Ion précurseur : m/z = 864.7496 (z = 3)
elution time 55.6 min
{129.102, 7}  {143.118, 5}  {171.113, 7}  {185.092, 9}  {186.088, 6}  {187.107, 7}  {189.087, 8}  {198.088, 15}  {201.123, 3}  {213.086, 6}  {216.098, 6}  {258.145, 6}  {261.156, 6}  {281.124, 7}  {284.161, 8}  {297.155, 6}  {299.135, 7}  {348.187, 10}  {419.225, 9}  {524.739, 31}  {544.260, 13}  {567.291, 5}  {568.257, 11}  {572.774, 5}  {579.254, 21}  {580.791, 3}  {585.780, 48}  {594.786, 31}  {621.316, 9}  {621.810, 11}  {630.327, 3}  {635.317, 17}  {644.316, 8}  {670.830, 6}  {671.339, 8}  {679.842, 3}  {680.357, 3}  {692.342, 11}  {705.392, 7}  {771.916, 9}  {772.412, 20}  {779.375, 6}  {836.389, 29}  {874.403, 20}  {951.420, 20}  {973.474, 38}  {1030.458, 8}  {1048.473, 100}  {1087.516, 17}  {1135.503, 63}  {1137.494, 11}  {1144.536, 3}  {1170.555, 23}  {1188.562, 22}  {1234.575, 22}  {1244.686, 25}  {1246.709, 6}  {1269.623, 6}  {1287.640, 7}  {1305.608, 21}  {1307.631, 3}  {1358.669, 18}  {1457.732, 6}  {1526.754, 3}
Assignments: 261.156 y3; 348.187 y4; 419.225 y5; 579.254 y6; 692.342 y7; 779.375 y8; 836.389 y9; 951.420 y10; 1048.473 y11; 524.739 y11^2+; 1135.503 y12; 568.257 y12^2+; 1234.575 y13; 1305.608 y14; 189.087 b2; 567.291 b6; 874.403 b9; 973.474 b10; 1087.516 b11; 544.260 b11^2+; 1188.562 b12; 594.786 b12^2+; 1287.640 b13; 644.316 b13^2+; 1358.669 b14; 679.842 b14^2+; 1457.732 b15; 129.102 y1-H2O; 187.107 y2-NH3; 281.124 y6-H2O^2+; 1030.458 y11-H2O; 284.161 b3-H2O; 1170.555 b12-H2O; 585.780 b12-H2O^2+; 1269.623 b13-H2O; 635.317 b13-H2O^2+; 670.830 b14-H2O^2+; 1526.754 b16-H2O; 143.118 VA-CO internal; 171.113 VA internal; 185.092 SP internal; 198.088 NT-H2O internal; 201.123 TV internal; 213.086 PD internal; 216.098 NT internal; 258.145 AVS internal
Shortlist:
  STLAGHSGYVNTVAVSPDGSLC(+57.02)ASGGK, probability 99%
Modified residues: carbamidomethylation on C22
Elemental formula: C108H174N32O40S
Precursor mass error: -0.6 ppm
Share of listed intensity explained: 84%
Backbone bonds with an ion: 18 of 26
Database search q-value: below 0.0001
Precursor neutral mass: 2591.227 Da

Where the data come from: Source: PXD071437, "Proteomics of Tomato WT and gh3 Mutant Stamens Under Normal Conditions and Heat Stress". Sample species: Solanum lycopersicum. Sample details: strain: Micro-Tom; material: stamens from 10 mm floral buds. Proteins were cut into peptides with trypsin. Instrument of acquisition: Q Exactive.